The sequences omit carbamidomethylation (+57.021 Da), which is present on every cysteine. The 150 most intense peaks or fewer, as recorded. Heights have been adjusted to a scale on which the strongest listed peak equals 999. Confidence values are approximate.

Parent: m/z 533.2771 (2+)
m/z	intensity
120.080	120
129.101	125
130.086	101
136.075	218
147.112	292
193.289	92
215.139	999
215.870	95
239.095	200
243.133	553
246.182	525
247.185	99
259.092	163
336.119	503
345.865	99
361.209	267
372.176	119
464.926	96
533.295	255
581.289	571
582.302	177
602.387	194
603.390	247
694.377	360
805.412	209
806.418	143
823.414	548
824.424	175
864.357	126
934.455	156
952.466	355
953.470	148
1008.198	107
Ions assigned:
  147.112 y1 +K
  246.182 y2 +V
  361.209 y3 +D
  581.289 y5 +GY
  694.377 y6 +I
  823.414 y7 +E
  952.466 y8 +E
  243.133 b2 +IE
  372.176 b3 +E
  129.101 y1-H2O
  130.086 y1-NH3
  805.412 y7-H2O
  934.455 y8-H2O
  215.139 a2
  259.092 EE internal
  336.119 GYD internal
  136.075 Imm-Y
  247.185 y2+i
  806.418 y7-H2O+i
  824.424 y7+i
  953.470 y8+i
Best match: IEEIGYDVK (99%)
Mods: none
Chemical formula: C48H76N10O17
Mass error: +0.6 ppm
Intensity explained: 79%
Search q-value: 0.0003
Residues the ladder does not order: G5-Y6

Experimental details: Digested with trypsin. The fragmentation method was HCD, and the measurements were made on Q Exactive HF.